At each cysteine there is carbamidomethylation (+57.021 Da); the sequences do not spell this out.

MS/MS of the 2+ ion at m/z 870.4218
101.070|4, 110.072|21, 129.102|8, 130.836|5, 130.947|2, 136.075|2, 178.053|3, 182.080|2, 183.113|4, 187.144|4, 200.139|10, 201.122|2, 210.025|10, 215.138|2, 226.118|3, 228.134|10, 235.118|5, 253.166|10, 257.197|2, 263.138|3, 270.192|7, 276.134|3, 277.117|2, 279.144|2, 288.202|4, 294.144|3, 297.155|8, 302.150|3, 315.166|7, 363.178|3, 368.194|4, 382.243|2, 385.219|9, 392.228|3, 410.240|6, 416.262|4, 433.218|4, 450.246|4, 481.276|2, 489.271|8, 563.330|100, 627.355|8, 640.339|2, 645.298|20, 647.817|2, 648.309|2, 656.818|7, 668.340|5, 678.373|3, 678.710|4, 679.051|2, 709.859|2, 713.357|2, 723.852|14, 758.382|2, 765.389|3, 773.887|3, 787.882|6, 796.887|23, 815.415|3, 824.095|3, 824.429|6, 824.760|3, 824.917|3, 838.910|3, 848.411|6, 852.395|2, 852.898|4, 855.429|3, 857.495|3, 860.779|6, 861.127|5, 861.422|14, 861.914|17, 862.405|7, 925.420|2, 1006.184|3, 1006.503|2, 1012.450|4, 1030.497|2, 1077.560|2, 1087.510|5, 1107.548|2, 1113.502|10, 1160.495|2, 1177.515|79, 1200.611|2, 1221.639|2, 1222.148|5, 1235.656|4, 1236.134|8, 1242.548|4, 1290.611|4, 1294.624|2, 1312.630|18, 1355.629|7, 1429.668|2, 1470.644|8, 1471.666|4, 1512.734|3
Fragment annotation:
- 294.144: y2+ +QF
- 450.246: y3+ +R
- 563.330: y4+ +I
- 765.389: y6+ +SD
- 925.420: y7+ +C
- 1012.450: y8+ +S
- 1113.502: y9+ +T
- 1242.548: y10+ +E
- 1355.629: y11+ +L
- 1470.644: y12+ +D
- 270.192: b2+ +LR
- 385.219: b3+ +D
- 627.355: b5+ +LE
- 815.415: b7+ +TS
- 1177.515: b10+ +CSD
- 1290.611: b11+ +I
- 723.852: b12++ +R
- 787.882: b13++ +Q
- 276.134: y2-H2O+
- 277.117: y2-NH3+
- 433.218: y3-NH3+
- 253.166: b2-NH3+
- 368.194: b3-NH3+
- 481.276: b4-NH3+
- 1160.495: b10-NH3+
- 1429.668: b12-NH3+
- 861.422: precursor-H2O++
- 861.914: precursor-NH3++
- 101.070: imm. Q
Proposed sequence: LRDLETSCSDIRQF [confident, 99%]
Modified residues: only the fixed ones; Elemental formula: C72H118N22O26S; Theoretical neutral mass: 1738.8308 Da; Intensity explained: 50%; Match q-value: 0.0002; Protein: Dynactin subunit 1 (DCTN1, Q14203); Protein positions: 784-797; Organism: Homo sapiens; Observed mass: 1738.829 Da; Order not fixed by the main ion series: L1-R2, S9-D10

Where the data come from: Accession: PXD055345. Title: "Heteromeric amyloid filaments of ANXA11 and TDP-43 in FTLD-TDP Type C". Sample source (organism): Homo sapiens. Recorded for this sample: material: prefrontal cortex, sarkosyl-insoluble filament extract; clinical group: FTLD-TDP type C; extract: sarkosyl-insoluble, chymotrypsin digest; fraction: 3. Enzymatic digestion was performed using chymotrypsin. Instrument = Q Exactive Plus; fragmentation = HCD.